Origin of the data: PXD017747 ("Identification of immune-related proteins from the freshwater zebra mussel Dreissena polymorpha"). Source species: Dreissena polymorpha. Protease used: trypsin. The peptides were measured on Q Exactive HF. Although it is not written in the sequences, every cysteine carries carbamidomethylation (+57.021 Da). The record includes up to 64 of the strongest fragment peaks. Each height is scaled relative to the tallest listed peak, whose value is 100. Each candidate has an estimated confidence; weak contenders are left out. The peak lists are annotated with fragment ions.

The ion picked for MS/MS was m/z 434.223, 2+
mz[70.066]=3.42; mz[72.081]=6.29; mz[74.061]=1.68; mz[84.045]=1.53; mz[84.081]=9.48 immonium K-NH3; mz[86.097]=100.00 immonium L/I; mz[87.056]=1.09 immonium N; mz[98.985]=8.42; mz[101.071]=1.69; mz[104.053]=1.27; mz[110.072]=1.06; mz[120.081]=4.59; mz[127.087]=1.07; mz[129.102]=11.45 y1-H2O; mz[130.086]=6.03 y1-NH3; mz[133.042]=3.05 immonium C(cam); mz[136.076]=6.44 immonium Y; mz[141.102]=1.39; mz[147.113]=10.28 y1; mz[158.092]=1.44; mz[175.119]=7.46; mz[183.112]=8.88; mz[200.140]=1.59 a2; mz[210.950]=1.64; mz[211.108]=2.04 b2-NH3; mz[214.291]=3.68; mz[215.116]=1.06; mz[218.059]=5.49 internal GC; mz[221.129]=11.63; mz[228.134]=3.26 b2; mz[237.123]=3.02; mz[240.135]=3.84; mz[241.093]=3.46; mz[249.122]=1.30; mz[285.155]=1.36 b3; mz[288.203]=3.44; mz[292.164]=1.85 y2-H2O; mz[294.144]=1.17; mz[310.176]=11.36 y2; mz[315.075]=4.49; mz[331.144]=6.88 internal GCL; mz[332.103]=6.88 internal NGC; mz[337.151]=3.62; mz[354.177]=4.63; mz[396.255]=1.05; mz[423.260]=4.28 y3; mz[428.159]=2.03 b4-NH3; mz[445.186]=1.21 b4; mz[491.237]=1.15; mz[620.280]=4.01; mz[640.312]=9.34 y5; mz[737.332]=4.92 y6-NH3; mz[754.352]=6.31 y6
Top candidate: LNGCLYK
Match confidence: 99%
Formula: C38H62N10O11S; Matched intensity: 68%; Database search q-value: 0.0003; From protein: Uncharacterized protein (DPMN_176532, A0A9D4E9N2); Location: 1335-1341; Taxon: Dreissena polymorpha; Order not fixed by the main ion series: none